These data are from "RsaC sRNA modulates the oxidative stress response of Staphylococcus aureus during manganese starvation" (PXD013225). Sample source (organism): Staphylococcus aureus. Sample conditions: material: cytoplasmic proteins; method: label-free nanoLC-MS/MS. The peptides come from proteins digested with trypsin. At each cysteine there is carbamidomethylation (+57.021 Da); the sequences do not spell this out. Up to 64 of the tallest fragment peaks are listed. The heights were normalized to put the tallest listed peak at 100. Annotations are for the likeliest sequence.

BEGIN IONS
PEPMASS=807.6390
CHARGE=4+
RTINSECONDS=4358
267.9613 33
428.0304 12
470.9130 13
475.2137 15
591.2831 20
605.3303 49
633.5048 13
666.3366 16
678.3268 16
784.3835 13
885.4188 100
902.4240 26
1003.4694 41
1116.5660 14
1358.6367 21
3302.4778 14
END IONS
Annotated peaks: y6 (678.3268); y8 +SH (902.4240); y9 +T (1003.4694); y10 +I (1116.5660); y13 +GNA (1358.6367); y17(2+) (885.4188); b5 (475.2137)
Assignment: TSTNAAAQKETLNQPGEQGNAITSHQMQSGK
How sure: uncertain, 60%